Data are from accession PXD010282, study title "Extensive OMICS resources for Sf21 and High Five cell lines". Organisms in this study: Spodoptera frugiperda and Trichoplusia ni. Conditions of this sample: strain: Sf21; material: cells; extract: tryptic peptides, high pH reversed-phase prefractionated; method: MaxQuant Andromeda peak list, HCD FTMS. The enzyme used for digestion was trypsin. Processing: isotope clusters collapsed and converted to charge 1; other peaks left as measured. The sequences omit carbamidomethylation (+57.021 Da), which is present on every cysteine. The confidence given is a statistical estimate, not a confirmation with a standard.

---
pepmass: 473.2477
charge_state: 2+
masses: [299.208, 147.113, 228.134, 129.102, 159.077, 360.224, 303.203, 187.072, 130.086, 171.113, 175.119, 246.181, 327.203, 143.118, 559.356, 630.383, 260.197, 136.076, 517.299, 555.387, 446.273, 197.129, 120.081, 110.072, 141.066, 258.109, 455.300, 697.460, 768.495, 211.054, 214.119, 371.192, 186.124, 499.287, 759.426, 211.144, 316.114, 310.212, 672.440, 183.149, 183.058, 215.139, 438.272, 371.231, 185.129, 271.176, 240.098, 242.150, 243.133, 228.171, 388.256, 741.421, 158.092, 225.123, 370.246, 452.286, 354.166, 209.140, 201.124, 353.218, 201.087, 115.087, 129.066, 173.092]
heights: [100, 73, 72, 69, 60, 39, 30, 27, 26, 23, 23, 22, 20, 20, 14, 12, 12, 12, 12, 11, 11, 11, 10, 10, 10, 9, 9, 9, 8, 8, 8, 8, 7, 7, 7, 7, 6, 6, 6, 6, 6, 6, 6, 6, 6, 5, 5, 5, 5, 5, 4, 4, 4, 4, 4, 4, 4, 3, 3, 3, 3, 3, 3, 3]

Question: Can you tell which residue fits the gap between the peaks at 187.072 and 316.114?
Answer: The separation is 129.042, consistent with glutamate (E) at residue mass 129.043.

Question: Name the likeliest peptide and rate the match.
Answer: DAEIEQLK, probability 99%

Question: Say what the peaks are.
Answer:
- y1-H2O, 129.10
- y1-NH3, 130.09
- y1, 147.11
- a2, 159.08
- b2, 187.07
- y2, 260.20
- b3, 316.11
- y3-H2O, 370.25
- internal-IEQ, 371.19
- y3-NH3, 371.23
- y3, 388.26
- y4-H2O, 499.29
- y4, 517.30
- y5, 630.38
- y6-H2O, 741.42
- y6, 759.43

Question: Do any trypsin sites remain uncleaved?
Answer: None were missed.

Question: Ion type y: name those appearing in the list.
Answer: y1, y2, y3, y4, y5 and y6.